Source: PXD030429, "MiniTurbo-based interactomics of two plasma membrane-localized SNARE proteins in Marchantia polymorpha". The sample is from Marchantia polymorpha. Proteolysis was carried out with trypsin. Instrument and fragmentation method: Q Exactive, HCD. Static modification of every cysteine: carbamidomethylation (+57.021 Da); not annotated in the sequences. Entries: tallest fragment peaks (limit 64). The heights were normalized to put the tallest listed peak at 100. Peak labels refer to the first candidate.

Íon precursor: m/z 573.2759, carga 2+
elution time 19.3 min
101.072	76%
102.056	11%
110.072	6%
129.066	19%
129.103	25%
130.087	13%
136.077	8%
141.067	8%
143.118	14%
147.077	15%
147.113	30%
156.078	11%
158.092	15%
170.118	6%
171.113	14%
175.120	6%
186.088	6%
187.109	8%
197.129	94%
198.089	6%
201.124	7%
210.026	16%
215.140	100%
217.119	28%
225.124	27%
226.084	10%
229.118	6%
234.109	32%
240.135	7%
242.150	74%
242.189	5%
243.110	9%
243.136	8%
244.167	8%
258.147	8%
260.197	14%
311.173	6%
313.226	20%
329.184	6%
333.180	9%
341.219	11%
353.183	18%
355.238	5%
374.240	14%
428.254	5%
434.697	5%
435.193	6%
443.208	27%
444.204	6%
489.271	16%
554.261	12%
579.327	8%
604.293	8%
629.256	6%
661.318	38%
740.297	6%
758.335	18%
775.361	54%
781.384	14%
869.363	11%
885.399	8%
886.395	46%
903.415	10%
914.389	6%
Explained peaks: 215.140 = a2, 101.072 = imm(Q), 242.150 = IQ internal, 775.361 = y7, 886.395 = y8-NH3, 661.318 = y6, 147.113 = y1, 443.208 = y8-H2O++, 225.124 = b2-H2O, 129.103 = y1-H2O, 758.335 = y7-NH3, 353.183 = b3-H2O, 489.271 = y4, 260.197 = y2, 374.240 = y3, 130.087 = y1-NH3, 102.056 = a1, 903.415 = y8, 243.110 = QN internal, 243.136 = b2, 885.399 = y8-H2O, 604.293 = y5, 242.189 = y2-H2O
Ranked matches:
1. EIQNGDDNLK: 0.99
Modified residues: none | Elemental formula: C46H76N14O20 | Precursor mass error: +1.1 ppm | Intensity explained: 57% | Backbone bonds with an ion: 8 of 9 | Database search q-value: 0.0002 | Species: Marchantia polymorpha | Neutral mass: 1144.537 Da